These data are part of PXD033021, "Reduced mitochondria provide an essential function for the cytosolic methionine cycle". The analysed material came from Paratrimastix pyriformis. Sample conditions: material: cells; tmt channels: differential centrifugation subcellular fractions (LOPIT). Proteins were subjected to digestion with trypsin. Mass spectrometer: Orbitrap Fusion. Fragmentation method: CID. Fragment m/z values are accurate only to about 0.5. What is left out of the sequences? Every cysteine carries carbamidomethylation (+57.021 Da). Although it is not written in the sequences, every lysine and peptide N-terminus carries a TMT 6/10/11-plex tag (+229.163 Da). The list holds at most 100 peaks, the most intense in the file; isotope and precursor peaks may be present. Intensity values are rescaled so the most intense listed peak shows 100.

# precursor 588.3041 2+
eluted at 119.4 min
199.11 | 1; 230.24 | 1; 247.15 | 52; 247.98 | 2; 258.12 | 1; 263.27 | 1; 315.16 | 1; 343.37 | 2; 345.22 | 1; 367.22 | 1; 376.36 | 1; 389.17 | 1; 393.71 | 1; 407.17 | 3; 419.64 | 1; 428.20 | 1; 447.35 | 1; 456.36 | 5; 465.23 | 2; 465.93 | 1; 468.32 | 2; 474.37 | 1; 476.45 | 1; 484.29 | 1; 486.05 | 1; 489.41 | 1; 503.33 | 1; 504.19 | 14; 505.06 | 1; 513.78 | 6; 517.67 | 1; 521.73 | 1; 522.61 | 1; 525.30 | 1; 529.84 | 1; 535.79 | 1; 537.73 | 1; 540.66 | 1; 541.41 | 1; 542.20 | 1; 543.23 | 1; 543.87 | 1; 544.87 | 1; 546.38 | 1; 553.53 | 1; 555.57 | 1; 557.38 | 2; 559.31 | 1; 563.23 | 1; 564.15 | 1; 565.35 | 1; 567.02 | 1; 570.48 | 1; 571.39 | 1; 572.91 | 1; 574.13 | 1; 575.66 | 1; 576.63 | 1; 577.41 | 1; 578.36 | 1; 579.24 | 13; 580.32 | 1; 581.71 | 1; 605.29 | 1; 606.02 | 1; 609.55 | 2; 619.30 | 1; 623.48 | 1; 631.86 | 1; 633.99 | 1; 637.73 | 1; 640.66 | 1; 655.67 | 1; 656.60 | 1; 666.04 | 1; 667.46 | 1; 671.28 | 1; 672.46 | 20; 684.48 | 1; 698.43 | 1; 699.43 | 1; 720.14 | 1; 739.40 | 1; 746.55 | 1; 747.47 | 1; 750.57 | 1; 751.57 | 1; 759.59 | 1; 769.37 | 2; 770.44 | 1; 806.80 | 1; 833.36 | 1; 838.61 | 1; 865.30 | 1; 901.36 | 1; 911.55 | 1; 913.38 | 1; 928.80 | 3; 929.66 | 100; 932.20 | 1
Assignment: LLESPCPM, probability 0.99
Mods: only the fixed ones
Elemental formula: C48[13C]4H87N10[15N]O15S2
Precursor mass error: +0.6 ppm
Matched intensity: 77%
Observed mass: 1174.594 Da
Peptide ends: one end was not made by the enzyme
Labelled peaks: b6+ at 929.66; y2+ at 247.15; b4+ at 672.46; y4+ at 504.19; precursor-H2O++ at 579.24; b2+ at 456.36; y3+ at 407.17; y4+ M+1 at 505.06